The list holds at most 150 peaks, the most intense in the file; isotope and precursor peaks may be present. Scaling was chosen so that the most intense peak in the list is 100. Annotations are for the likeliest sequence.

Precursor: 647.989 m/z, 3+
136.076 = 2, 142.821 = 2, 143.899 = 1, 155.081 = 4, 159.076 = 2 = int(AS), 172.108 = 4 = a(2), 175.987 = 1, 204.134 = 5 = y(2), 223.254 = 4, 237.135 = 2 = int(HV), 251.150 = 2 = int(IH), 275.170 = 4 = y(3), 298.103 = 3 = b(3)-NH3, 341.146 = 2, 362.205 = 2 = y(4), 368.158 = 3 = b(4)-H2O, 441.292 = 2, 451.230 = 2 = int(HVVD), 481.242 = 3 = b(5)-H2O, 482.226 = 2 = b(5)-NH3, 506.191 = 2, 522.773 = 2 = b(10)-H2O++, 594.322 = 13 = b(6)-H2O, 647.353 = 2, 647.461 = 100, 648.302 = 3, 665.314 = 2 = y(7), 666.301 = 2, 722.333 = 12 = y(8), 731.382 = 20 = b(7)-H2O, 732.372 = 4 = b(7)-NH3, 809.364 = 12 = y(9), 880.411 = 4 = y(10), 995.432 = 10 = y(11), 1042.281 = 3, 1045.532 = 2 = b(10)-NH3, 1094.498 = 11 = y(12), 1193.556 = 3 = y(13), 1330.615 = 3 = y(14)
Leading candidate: QADALIHVVDASGSTDSAGK
Confidence: 99%
Mods: none; Intensity explained: 50%; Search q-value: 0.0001; Measured neutral mass: 1940.945 Da; Residues whose order the peaks leave open: Q1-I6, S14-D16, G19-K20

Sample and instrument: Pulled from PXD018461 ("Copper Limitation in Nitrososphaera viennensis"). Sample organism: Nitrososphaera viennensis EN76. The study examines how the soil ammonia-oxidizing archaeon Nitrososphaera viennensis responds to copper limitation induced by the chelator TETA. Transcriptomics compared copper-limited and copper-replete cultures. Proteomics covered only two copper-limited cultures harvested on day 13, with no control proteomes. Recorded for this sample: strain: EN76; material: cells; treatment: copper limitation (TETA chelator); time: 13 days; extract: TRIzol protein extract. The proteins underwent trypsin digestion. Instrument of acquisition: Q Exactive Plus. These are deconvoluted peaks, so an ion of higher charge, the precursor included, can appear at its 1+ m/z.